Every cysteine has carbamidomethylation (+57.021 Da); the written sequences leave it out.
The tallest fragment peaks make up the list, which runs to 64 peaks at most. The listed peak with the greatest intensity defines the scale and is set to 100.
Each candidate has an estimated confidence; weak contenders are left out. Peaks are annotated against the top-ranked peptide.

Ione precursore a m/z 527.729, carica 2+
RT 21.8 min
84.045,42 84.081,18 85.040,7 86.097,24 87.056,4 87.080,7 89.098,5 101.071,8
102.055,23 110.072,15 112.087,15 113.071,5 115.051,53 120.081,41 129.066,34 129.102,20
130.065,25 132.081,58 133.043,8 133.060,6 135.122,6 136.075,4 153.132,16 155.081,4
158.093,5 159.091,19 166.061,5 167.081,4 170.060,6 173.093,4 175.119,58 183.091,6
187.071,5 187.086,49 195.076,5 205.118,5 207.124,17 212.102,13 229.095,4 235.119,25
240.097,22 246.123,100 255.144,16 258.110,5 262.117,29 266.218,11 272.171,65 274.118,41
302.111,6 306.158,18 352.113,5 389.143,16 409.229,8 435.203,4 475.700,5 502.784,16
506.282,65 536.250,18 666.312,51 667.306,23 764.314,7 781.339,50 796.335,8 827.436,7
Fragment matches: 175.119 (y1), 272.171 (y2), 409.229 (y3), 506.282 (y4), 666.312 (y5), 781.339 (y6), 274.118 (b2), 389.143 (b3), 158.093 (y1-17), 255.144 (y2-17), 764.314 (y6-17), 475.700 (y7-17(2+)), 246.123 (a2), 207.124 (PH-28 internal), 235.119 (PH internal), 302.111 (WD internal), 110.072 (immonium H), 112.087 (immonium R-17), 133.043 (immonium C(cam)), 159.091 (immonium W)
Proposed sequence: SWDCPHPR
Confidence: high
Mods: only the fixed ones | Matched intensity: 46% | Bonds covered: 6 of 7 | From protein: CCN family member 5 (CCN5, O76076) | Protein positions: 142-149 | Species: Homo sapiens | Peptide ends: one end was not made by the enzyme | Stretches of unproven order: S1-W2

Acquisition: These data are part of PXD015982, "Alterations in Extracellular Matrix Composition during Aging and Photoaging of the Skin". Taxonomy: Homo sapiens. The study examines how intrinsic aging and photoaging change the proteomic composition of the human dermal extracellular matrix. Skin from six donors in two groups (likely young and aged) was sampled at the hip, the inner arm (sun-protected) and the forearm (sun-exposed). Each sample was split into sequential cellular, soluble ECM and insoluble ECM fractions, which were analysed separately. Recorded for this sample: material: skin, inner arm (sun-protected). Protease used: trypsin. Data were collected on LTQ Orbitrap Velos.